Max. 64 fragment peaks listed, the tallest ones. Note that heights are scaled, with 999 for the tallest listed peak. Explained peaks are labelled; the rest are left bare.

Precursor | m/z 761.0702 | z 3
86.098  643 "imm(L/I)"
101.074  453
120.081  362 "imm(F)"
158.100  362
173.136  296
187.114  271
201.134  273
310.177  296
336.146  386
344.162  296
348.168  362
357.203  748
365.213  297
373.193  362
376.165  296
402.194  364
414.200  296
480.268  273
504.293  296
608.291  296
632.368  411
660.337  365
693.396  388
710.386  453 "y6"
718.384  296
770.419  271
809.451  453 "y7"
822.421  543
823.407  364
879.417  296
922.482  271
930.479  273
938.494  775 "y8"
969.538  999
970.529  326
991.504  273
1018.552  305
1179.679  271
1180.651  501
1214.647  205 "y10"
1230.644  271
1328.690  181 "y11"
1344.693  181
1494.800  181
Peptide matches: {"SIFISYLENYIEVETGYLK": "90%"}
Modified residues: none | Molecular formula: C108H161N21O33 | Calculated monoisotopic mass: 2280.1566 Da | Error: +14.1 ppm | Explained intensity: 19% | Protein: Exocyst complex component 5 (EXOC5, O00471) | Position in protein: 340-358 | Protein's organism: Homo sapiens

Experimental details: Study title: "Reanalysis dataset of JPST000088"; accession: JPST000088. Species: Homo sapiens. The sample was digested using trypsin. What were the spectra measured on? TripleTOF 5600.